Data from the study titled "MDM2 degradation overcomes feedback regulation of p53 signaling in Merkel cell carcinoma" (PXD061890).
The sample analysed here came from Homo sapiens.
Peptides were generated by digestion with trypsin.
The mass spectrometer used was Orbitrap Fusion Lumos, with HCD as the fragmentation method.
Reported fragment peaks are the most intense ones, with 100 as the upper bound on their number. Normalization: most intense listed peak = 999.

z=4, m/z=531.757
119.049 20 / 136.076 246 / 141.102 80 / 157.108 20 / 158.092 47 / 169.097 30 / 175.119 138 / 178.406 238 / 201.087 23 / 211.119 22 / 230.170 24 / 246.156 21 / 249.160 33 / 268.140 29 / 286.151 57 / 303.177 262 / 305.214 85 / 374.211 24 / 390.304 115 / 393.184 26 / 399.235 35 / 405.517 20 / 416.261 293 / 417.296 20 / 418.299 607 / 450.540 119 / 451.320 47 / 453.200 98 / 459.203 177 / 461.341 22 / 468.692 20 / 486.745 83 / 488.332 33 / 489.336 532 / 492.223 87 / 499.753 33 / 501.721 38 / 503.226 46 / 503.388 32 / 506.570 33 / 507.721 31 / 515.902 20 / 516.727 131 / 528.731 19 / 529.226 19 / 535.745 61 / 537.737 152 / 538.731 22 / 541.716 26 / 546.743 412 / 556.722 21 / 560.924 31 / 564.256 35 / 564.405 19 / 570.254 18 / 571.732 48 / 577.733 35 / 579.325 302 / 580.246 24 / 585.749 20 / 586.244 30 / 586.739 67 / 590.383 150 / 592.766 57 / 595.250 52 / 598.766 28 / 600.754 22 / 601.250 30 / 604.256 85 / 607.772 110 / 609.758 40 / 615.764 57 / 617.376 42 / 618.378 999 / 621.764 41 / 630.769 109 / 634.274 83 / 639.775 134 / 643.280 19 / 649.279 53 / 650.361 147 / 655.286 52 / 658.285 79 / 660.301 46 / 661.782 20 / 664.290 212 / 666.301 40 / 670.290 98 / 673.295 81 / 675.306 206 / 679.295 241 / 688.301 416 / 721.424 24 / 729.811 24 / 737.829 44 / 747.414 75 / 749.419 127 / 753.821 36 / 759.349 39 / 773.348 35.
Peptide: unknown
Neutral mass: 2122.999 Da